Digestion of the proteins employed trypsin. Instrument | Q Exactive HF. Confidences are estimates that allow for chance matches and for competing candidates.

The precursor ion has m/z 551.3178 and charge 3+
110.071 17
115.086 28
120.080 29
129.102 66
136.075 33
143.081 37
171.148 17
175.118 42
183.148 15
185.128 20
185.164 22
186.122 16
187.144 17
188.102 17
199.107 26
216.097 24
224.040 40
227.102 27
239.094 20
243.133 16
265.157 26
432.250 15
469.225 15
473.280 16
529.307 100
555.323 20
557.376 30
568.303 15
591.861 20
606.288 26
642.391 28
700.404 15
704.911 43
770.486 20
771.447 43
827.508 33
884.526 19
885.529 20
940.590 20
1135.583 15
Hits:
- AATPELELGKLPLGSR (very high)
Modifications: none
Monoisotopic mass: 1650.9305 Da
Intensity explained: 40%
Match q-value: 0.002
Order not fixed by the main ion series: P4-E5, L6-E7, L13-S15
Annotation:
  115.086 a2
  143.081 b2
  175.118 y1
  265.157 y5 2+
  432.250 y4
  469.225 internal PELE
  529.307 y5
  591.861 y11 2+
  642.391 y6
  704.911 y13 2+
  770.486 y7
  827.508 y8
  940.590 y9